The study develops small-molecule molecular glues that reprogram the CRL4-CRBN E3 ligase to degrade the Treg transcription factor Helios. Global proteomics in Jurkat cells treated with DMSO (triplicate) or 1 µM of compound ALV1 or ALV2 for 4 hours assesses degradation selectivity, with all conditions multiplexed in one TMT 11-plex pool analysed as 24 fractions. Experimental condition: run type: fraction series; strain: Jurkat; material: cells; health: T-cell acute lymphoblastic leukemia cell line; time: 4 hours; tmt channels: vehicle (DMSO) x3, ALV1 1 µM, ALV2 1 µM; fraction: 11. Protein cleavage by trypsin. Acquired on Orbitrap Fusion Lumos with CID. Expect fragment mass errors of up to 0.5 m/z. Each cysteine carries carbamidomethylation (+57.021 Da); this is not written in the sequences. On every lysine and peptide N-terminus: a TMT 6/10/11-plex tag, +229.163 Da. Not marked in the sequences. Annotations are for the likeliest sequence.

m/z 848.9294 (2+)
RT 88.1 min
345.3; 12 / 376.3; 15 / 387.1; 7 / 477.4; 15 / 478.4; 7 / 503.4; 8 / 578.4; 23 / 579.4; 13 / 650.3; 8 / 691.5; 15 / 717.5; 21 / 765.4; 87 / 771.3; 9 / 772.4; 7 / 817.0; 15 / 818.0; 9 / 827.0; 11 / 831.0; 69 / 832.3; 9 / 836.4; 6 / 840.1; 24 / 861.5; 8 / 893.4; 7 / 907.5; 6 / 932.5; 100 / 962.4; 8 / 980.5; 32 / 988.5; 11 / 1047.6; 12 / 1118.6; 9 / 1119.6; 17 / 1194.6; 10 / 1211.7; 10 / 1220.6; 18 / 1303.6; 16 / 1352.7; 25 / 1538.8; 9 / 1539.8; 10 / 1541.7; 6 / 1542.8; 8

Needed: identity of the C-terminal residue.
Residue: arginine (R).

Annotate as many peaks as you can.
717.5 y6; 861.5 y8 +GS; 932.5 y9 +A; 1047.6 y10 +D; 1194.6 y11 +F; 1352.7 y13 +GT; 345.3 b1 +D; 503.4 b3 +GT; 650.3 b4 +F; 765.4 b5 +D; 836.4 b6 +A; 893.4 b7 +G; 980.5 b8 +S; 962.4 b8-H2O; 840.1 parent-H2O++

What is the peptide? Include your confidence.
DGTFDAGSPGFQLR
P(correct): 0.99

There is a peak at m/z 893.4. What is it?
The peak at m/z 893.4 belongs to b7, i.e. the first 7 residues (DGTFDAG), charge 1+.

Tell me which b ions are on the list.
b1, b3, b4, b5, b6, b7 and b8.

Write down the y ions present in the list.
y6, y8, y9, y10, y11 and y13.

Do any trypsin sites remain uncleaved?
Zero missed sites.